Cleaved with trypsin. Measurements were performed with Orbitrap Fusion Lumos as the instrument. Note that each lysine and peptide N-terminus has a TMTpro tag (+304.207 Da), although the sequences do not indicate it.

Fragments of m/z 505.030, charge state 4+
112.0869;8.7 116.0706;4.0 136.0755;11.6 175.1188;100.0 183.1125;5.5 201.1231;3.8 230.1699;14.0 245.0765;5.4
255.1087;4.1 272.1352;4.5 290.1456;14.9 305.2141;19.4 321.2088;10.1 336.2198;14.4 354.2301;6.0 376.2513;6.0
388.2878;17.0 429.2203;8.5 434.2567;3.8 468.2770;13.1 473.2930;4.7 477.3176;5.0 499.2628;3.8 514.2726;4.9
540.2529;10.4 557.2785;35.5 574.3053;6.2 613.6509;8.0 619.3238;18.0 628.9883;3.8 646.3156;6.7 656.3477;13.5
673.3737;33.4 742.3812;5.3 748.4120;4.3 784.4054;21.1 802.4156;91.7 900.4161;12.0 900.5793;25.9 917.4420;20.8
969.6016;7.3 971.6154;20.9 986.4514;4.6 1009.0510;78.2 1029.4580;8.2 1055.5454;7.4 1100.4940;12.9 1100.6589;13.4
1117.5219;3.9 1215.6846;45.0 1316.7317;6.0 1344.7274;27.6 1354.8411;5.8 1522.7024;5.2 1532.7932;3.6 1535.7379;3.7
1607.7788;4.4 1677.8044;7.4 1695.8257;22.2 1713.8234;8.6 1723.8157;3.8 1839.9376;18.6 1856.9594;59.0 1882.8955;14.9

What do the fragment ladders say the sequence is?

The precursor, m/z 505.030 with charge state 4+, has neutral mass 2016.091 Da.

y series | from C-terminus | start H2O + H+ (19.018):
y1 175.1188: +156.1010 = R
y2 290.1456: +115.0268 = D
y4 574.3053: +284.1597 = a gap that may be Q + R (this step gives no order)
y5 673.3737: +99.0684 = V
y6 802.4156: +129.0419 = E
y7 917.4420: +115.0264 = D
y9 1117.5219: +200.0799 = a gap that may be A + E, or C + P (this step gives no order)
MH+ exceeds the last y ion by 899.58, corresponding to a gap that may be K(+304.21) + Y, after taking off the terminal +304.21 (this step gives no order)

b series read N-terminus first; origin at a proton (1.007):
b1 468.2770: +467.2697 = Y with the terminal +304.21
b2 900.5793: +432.3023 = K(+304.21)
b3 971.6154: +71.0361 = A
b4 1100.6589: +129.0435 = E
b5 1215.6846: +115.0257 = D
b6 1344.7274: +129.0428 = E

Sequence with mass gaps: YKAEDEV[gap 284.1597]DR.

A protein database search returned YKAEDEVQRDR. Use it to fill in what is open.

The gap of 284.1597 is QR, calculated 284.160.
Calculated mass 2016.089 Da; observed 2016.091 Da.

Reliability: 99%
Peaks accounted for: 112.0869 -> immonium R-NH3; 136.0755 -> immonium Y; 175.1188 -> y1; 245.0765 -> int. ED; 272.1352 -> y2-H2O; 290.1456 -> y2; 305.2141 -> cleaved tag; 429.2203 -> y3-NH3; 468.2770 -> b1; 499.2628 -> int. VQRD; 557.2785 -> y4-NH3; 574.3053 -> y4; 656.3477 -> y5-NH3; 673.3737 -> y5; 748.4120 -> int. KAED; 784.4054 -> y6-H2O; 802.4156 -> y6; 900.4161 -> y7-NH3; 900.5793 -> b2; 917.4420 -> y7; 971.6154 -> b3; 1009.0510 -> parent 2+; 1029.4580 -> y8-NH3; 1100.4940 -> y9-NH3; 1100.6589 -> b4; 1117.5219 -> y9; 1215.6846 -> b5; 1316.7317 -> a6; 1344.7274 -> b6; 1532.7932 -> y10-NH3